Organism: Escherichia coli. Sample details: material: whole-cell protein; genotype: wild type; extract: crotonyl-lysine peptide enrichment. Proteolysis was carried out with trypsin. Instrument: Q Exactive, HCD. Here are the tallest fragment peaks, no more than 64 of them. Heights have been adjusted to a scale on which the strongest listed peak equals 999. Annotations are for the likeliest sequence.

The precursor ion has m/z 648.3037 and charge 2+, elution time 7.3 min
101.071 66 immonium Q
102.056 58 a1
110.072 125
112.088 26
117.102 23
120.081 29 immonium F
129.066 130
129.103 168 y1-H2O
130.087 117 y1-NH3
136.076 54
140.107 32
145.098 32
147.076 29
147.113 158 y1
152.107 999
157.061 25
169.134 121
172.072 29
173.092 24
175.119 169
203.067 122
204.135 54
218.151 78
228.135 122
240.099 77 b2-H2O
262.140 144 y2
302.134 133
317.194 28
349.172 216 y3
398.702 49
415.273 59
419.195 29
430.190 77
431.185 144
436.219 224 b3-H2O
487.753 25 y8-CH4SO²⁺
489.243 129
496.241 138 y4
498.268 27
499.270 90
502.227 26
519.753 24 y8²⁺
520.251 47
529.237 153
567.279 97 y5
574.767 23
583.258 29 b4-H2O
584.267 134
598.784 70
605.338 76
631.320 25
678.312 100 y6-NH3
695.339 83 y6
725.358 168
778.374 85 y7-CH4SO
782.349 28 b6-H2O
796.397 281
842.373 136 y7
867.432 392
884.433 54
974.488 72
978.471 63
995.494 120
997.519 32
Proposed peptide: EQK(cr)M(ox)QAFSDK - firm
Chemical formula: C55H86N14O20S | Theoretical neutral mass: 1294.5864 Da | Precursor mass error: +5.0 ppm | Share of listed intensity explained: 30% | Bond coverage: 8 of 9 | Neutral mass: 1294.593 Da